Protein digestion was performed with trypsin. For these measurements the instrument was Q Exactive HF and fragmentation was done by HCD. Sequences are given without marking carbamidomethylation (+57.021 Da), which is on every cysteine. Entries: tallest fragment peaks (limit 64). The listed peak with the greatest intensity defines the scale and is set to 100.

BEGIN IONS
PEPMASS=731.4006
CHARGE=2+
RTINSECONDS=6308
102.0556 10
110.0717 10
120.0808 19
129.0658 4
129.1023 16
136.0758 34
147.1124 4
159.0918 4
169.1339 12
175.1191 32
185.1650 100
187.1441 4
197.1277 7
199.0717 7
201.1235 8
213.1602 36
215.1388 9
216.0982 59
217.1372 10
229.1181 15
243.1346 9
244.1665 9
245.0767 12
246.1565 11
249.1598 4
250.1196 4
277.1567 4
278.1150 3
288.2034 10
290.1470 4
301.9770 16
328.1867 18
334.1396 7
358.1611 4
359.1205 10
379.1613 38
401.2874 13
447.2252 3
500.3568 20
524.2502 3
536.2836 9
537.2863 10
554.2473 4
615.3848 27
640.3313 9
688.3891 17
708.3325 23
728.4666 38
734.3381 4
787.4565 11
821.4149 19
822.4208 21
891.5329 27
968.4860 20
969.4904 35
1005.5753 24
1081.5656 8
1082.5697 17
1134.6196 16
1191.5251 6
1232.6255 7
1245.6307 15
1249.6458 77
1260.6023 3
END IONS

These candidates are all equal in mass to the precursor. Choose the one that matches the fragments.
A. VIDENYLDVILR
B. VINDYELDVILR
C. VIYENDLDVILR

Result: A, VIDENYLDVILR. Matched b and y fragment ions: 13 for A, 9 for B and 9 for C.

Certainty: high, 99%
Peak annotations:
| m/z | ion |
|---|---|
| 185.1650 | a_2 |
| 1249.6458 | y_10 |
| 728.4666 | y_6 |
| 213.1602 | b_2 |
| 136.0758 | Imm-Y |
| 175.1191 | y_1 |
| 891.5329 | y_7 |
| 615.3848 | y_5 |
| 1005.5753 | y_8 |
| 500.3568 | y_4 |
| 328.1867 | b_3 |
| 1134.6196 | y_9 |
| 229.1181 | internal ID |
| 401.2874 | y_3 |
| 245.0767 | internal DE |
| 359.1205 | internal DEN |
| 102.0556 | Imm-E |
| 288.2034 | y_2 |
| 201.1235 | internal ID-CO |
| 1232.6255 | y_10-NH3 |
| 249.1598 | internal YL-CO |
| 250.1196 | internal NY-CO |
| 554.2473 | b_5-NH3 |
| 358.1611 | internal IDE |
| 277.1567 | internal YL |
| 734.3381 | b_6 |
| 278.1150 | internal NY |